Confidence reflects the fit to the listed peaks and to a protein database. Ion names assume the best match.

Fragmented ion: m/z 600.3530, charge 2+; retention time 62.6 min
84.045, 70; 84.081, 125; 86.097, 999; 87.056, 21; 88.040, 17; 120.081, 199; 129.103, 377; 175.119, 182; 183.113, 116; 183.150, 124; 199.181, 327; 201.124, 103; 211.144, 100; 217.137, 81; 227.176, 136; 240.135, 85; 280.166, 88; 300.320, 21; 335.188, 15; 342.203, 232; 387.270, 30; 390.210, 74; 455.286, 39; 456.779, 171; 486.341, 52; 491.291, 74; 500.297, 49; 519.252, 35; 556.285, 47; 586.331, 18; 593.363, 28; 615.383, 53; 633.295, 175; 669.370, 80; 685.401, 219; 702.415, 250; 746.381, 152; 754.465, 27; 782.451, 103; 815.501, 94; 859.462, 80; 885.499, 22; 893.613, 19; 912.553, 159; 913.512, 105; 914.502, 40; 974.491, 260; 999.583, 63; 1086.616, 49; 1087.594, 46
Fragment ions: immonium E-H2O (84.045), immonium L/I (86.097), y1 (175.119), b2-H2O (183.113), internal PL-CO (183.150), b2 (201.124), internal PL (211.144), y3 (387.270), y8++ (456.779), y4 (486.341), y9-H2O++ (491.291), y9++ (500.297), y5 (615.383), y6 (702.415), y7 (815.501), y8 (912.553), y9 (999.583), y10 (1086.616)
Possible peptides: {"LSSPLSEVIVR": "99%"}
PTMs: none; Mass error: -0.6 ppm; Share of listed intensity explained: 45%; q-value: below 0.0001; Protein: DNA topoisomerase 2-binding protein 1 (Topbp1, Q6ZQF0); Protein positions: 861-871; Taxon: Mus musculus; Measured neutral mass: 1198.691 Da
Probably co-isolated: LLDLLNEGSAR, 2+, precursor 600.83. Ions: b2 (227.176), b3 (342.203), y4 (390.210), b4 (455.286), y5 (519.252), y6 (633.295), y7 (746.381), y8 (859.462), y9 (974.491)

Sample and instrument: Organism: Mus musculus. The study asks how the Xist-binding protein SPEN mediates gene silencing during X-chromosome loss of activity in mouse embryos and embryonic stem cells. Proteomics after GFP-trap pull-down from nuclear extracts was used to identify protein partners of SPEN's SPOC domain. Conditions of this sample: material: nuclear extract; extract: GFP-trap immunoprecipitate. Digestion: trypsin. Spectra were recorded on Q Exactive HF-X using HCD fragmentation.